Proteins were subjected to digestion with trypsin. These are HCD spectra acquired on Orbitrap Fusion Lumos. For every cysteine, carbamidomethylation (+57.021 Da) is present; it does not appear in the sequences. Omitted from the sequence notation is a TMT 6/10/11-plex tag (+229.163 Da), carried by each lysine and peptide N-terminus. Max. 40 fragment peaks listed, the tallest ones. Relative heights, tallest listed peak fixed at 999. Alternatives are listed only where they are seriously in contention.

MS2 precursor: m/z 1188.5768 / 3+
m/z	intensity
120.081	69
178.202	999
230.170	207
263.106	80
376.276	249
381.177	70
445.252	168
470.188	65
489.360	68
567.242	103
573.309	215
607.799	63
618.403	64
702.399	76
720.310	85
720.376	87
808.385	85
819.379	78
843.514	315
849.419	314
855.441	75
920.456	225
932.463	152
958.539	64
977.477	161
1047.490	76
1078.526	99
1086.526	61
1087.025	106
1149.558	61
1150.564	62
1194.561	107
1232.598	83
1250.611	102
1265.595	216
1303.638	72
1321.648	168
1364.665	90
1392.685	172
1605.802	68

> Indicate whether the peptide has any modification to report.
No reportable modification.

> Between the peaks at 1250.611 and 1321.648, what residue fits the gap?
Observed difference: 71.037. Matching residue: alanine (A). Residue mass: 71.037.

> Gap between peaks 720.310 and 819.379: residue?
The interval measures 99.069 and matches valine (V), residue mass 99.068.

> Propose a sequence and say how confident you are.
#1 LDDFEAGTATAAPPGEADLQVAFDIVCDNVGR - 99%

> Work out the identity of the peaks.
b5 849.419, b6 920.456, y11 1265.595, b3 573.309, whole tag 230.170, b12 1392.685, y4 445.252, b11 1321.648, b7 977.477, y8 932.463, y10 1194.561, y20^2 M+1 1087.025, PPGEAD internal 567.242, b10 1250.611, b8 1078.526, y12 1364.665, b4 720.376, y6 720.310, b10-H2O 1232.598, y7 819.379, y9 1047.490, b11-H2O 1303.638, PPGE internal 381.177, imm(F) 120.081, y14 1605.802, PGEAD internal 470.188, b9 M+1 1150.564, b9 1149.558, y20^2 1086.526

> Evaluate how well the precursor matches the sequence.
Referenced to the computed m/z of 1188.5769, the error is -0.1 ppm.

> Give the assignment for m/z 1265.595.
The ion y11 gives the peak at m/z 1265.595; it corresponds to the last 11 residues (AFDIVCDNVGR), charge 1+.

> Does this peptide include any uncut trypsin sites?
No missed cleavages.